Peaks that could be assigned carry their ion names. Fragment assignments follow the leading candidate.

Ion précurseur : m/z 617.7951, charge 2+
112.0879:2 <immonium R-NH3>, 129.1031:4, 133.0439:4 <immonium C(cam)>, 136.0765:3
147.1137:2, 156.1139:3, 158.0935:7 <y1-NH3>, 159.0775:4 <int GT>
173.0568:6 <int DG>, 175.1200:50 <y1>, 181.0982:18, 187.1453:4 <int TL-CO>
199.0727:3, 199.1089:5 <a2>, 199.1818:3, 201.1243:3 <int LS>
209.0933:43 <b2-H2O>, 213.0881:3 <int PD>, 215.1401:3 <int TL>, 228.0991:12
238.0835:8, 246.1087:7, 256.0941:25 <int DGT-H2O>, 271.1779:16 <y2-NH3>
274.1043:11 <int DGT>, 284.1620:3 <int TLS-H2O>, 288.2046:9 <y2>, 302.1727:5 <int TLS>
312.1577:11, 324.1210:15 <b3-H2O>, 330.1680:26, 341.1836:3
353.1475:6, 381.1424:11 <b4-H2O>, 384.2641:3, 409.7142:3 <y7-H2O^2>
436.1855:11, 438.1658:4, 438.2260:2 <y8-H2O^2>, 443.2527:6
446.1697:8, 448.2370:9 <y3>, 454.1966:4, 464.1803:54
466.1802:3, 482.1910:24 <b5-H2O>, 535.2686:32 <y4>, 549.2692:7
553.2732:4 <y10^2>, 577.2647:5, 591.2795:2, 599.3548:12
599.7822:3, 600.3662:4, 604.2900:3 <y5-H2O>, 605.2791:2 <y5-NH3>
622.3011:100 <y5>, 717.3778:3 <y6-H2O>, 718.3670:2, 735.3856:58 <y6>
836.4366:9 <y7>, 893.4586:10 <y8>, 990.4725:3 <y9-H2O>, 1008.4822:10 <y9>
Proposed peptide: EPDGTLSSC[+57.0215]LR
Confidence: 0.99
Modified residues: carbamidomethylation on C9
Chemical formula: C49H83N15O20S
Calculated mass: 1233.5660 Da
Error: +7.8 ppm
Intensity explained: 68%
Protein: Solute carrier family 22 member 7 (SLC22A7, Q9Y694)
Taxon: Homo sapiens
Residues whose order the peaks leave open: none

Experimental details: Source species: Homo sapiens. Conditions of this sample: method: Q Exactive, LC-MS/MS. The sample was digested using trypsin. MS2 fragmentation method: HCD.